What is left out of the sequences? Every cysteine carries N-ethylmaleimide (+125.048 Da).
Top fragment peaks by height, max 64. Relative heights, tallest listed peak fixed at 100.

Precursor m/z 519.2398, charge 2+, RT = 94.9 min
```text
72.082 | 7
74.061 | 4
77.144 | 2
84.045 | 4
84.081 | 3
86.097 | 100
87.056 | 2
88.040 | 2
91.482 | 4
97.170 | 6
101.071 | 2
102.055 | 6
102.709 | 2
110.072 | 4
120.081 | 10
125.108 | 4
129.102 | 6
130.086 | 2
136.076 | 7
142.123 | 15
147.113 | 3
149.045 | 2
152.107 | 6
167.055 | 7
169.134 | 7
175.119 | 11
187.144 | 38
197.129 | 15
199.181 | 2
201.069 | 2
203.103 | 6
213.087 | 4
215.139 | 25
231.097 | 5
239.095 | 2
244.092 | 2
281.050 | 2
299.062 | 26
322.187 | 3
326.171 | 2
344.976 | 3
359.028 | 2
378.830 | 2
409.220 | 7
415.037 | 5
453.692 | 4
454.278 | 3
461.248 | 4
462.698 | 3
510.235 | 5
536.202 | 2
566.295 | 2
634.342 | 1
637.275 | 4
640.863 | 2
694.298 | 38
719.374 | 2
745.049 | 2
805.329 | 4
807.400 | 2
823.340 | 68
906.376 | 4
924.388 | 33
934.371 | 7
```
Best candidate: LTEGCSFR
Posterior probability: 99%
Modified residues: only the fixed ones
Chemical formula: C44H68N12O15S
Calculated monoisotopic mass: 1036.4648 Da
Precursor error: +0.3 ppm
Explained intensity: 70%
Source protein: 40S ribosomal protein S27 (RpS27, Q9VBU9)
Protein positions: 73-80
Taxon: Drosophila melanogaster
Residues the ladder does not order: none
Fragment annotation:
y1 175.119
y2 322.187
y3 409.220
y4 637.275
y5 694.298
y6 823.340
y7 924.388
y7^2 462.698
b2 215.139
y6-18 805.329
y7-18 906.376
y7-18^2 453.692
b2-18 197.129
b3-18 326.171
a2 187.144
parent-18^2 510.235
int TE-28 203.103
int TE-18 213.087
int TE 231.097
imm T 74.061
imm E-18 84.045
imm L/I 86.097
imm E 102.055
imm F 120.081

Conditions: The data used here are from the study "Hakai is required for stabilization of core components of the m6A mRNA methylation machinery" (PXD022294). Species: Drosophila melanogaster. The sample: strain: S2R+; material: cells; genotype: control knockdown (lacZ dsRNA). Protein digestion was performed with trypsin. Fragmentation by HCD; spectra measured on Q Exactive Plus.